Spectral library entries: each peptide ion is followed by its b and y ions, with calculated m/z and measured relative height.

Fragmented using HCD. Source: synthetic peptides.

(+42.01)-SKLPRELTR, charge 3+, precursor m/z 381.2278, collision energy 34
175.119 14 y1
258.145 2 b2
276.167 3 y2
337.701 4 y5++
371.229 2 b3
377.216 2 b6++
386.227 100 y6++
389.251 5 y3
433.758 3 b7++
442.769 87 y7++
506.817 27 y8++
518.293 7 y4

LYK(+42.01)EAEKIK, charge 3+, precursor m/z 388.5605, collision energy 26
147.113 14 y1
260.197 7 y2
277.155 3 b2
288.655 1 b4++
294.689 3 y5++
388.292 8 y3
444.263 71 y7++
447.260 5 b3
517.334 7 y4
525.795 100 y8++
576.303 3 b4
588.372 22 y5
717.414 42 y6
887.520 10 y7
904.477 7 b7

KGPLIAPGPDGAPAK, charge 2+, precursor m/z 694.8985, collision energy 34
147.113 24 y1
186.124 2 b2
218.150 11 y2
315.203 81 y3
386.240 8 y4
396.261 10 b4
405.211 4 y9++
443.261 29 y5
502.282 5 b11++
509.345 20 b5
580.382 28 b6
602.340 6 y13++
655.341 9 y7
712.362 16 y8
734.456 5 b8
809.415 100 y9
880.452 51 y10
946.536 9 b10
993.536 18 y11
1003.557 7 b11
1074.594 37 b12
1106.620 2 y12
1203.673 1 y13
1242.684 2 b14
1260.695 8 y14

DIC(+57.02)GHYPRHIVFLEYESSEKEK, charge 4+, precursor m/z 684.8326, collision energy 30
147.113 21 y1
229.118 11 b2
276.155 6 y2
310.666 4 y5++
354.182 14 y6++
404.250 11 y3
418.703 5 y7++
499.247 10 b12+++
500.227 17 b8++
533.293 8 y4
568.756 20 b9++
579.956 10 b14+++
583.229 6 b5
620.325 22 y5
625.298 34 b10++
634.310 11 b15+++
664.346 11 y16+++
674.833 73 b11++
677.324 5 b16+++
694.833 5 y11++
707.357 68 y6
746.293 8 b6
748.367 78 b12++
764.387 9 y18+++
783.394 10 y19+++
804.909 41 b13++
836.400 39 y7
836.737 28 y20+++
869.430 100 b14++
950.962 10 b15++
999.447 28 b8
1015.483 6 b16++
1128.505 9 y9

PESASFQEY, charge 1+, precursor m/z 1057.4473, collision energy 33
182.081 32 y1
227.103 93 b2
311.124 4 y2
314.135 100 b3
385.172 64 b4
439.182 12 y3
472.204 59 b5
586.251 5 y4
619.272 28 b6
747.331 26 b7
831.352 6 y7
876.373 19 b8

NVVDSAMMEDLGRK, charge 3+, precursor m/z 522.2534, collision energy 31
147.113 6 y1
214.119 36 b2
313.187 5 b3
359.198 2 y6++
360.235 10 y3
424.718 8 y7++
428.214 6 b4
473.319 24 y4
490.239 20 y8++
525.757 15 y9++
569.273 47 y10++
588.346 22 y5
626.787 71 y11++
676.321 100 y12++
717.389 34 y6
725.855 3 y13++
848.429 49 y7
979.470 27 y8
1050.507 6 y9
1137.539 10 y10
1252.566 4 y11

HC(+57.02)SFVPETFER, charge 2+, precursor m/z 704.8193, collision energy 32
175.119 16 y1
298.097 71 b2
304.162 1 y2
385.129 6 b3
451.230 2 y3
532.197 11 b4
552.278 11 y4
631.266 23 b5
681.320 3 y5
778.373 86 y6
877.441 23 y7
958.409 2 b8
1024.510 25 y8
1111.542 100 y9
1271.573 70 y10

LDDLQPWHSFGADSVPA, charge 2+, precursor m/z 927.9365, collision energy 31
187.108 100 y2
229.118 5 b2
286.176 1 y3
344.145 16 b3
457.229 3 b4
585.288 6 b5
785.352 1 b14++
1005.479 5 b8
1092.511 3 b9
1239.579 2 b10
1367.638 2 b12
1482.665 2 b13
1569.697 4 b14
1668.765 5 b15

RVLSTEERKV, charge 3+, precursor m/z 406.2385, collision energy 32
201.645 20 y3++
256.177 85 b2
369.261 98 b3
402.282 25 y3
456.293 87 b4
531.325 91 y4
550.315 22 b9++
557.341 29 b5
660.367 100 y5
686.383 24 b6
761.415 42 y6
848.447 24 y7